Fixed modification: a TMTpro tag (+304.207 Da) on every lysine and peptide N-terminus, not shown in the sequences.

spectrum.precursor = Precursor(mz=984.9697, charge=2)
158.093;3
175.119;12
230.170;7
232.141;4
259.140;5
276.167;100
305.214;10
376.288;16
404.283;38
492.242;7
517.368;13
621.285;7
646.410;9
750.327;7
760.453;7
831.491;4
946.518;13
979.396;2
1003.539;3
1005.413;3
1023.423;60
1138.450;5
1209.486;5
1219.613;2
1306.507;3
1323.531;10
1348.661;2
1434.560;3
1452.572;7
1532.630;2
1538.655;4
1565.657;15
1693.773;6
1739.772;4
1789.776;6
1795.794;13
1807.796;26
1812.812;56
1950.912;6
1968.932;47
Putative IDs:
#1 VIENADGSEEETDTR	0.99
Theoretical neutral mass: 1967.9244 Da
Bond coverage: 12 of 14
Species: Homo sapiens
Observed mass: 1967.925 Da
Order not shown by the fragments: S8-E9, T12-D13
Assigned peaks:
y2	276.167
y9	1023.423
prec	1968.932
b1	404.283
a1	376.288
y14	1565.657
b2	517.368
b6	946.518
y1	175.119
cleaved tag	305.214
y12	1323.531
b3	646.410
b4	760.453
y13	1452.572
y4	492.242
y5	621.285
y6	750.327
b13	1693.773
y2-NH3	259.140
y10	1138.450
y11	1209.486
b5	831.491
y1-NH3	158.093
y13-H2O	1434.560
y12-NH3	1306.507
y9-H2O	1005.413
b7	1003.539
b9	1219.613
b10	1348.661

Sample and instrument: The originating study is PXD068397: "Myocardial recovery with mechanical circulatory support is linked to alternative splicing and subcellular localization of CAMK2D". Derived from Homo sapiens. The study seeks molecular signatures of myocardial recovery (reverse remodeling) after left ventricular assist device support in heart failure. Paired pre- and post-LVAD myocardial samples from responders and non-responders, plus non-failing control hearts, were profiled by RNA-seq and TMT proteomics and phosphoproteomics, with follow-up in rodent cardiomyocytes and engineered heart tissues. Proteins were digested with trypsin. The instrument used was Q Exactive HF-X. Fragments with a clear isotope pattern were recalculated as singly charged ions.